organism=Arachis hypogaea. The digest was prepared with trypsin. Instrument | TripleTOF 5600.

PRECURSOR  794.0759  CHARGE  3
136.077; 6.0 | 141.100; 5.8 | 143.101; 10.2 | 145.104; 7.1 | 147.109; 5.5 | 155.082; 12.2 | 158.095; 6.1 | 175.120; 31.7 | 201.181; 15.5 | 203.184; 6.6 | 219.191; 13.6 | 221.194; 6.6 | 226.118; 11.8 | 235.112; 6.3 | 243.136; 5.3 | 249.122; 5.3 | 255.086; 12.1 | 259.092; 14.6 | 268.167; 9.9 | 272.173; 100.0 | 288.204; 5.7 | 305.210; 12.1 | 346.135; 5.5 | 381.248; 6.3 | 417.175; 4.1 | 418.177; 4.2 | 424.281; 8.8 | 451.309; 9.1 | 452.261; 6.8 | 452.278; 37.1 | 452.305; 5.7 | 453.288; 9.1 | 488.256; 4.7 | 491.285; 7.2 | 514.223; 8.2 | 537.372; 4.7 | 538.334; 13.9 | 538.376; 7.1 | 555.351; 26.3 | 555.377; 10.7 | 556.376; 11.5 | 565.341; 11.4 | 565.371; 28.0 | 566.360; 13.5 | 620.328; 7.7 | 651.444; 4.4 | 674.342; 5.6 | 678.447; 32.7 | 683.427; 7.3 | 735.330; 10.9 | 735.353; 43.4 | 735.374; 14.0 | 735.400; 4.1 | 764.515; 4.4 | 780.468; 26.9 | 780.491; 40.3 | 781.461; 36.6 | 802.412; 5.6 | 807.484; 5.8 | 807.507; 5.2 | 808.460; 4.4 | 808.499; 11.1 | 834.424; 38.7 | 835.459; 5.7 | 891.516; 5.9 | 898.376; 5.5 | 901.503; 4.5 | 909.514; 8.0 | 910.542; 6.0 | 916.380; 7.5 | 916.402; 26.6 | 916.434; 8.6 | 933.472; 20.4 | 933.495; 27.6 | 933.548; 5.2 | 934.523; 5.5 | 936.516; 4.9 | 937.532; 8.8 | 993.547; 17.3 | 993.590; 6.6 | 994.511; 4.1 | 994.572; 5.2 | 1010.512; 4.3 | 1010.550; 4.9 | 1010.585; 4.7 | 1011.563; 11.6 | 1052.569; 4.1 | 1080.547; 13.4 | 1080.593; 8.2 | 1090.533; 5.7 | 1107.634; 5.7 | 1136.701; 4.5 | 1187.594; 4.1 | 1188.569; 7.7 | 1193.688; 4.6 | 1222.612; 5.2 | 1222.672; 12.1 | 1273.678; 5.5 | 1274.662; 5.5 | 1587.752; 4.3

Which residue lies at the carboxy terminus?
R, arginine.

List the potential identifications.
[+304.2054]-WEDVVFIPPGFDVSTDPR (very strong, 99%)

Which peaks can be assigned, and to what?
175.120: y1; 272.173: y2; 674.342: y6; 1090.533: y10; 491.285: b1; 620.328: b2; 735.353: b3; 834.424: b4; 933.495: b5; 1080.547: b6; 158.095: y1-NH3; 1052.569: a6; 417.175: PGFD internal; 514.223: PPGFD internal; 305.210: intact tag
Apparently also in the isolation window: [+304.2054]-FLLEEGLDFTEPQPGLLR [z=3] - 678.447: b3; 780.468: y7; 807.484: b4; 909.514: y8; 993.547: b6; 1010.550: y9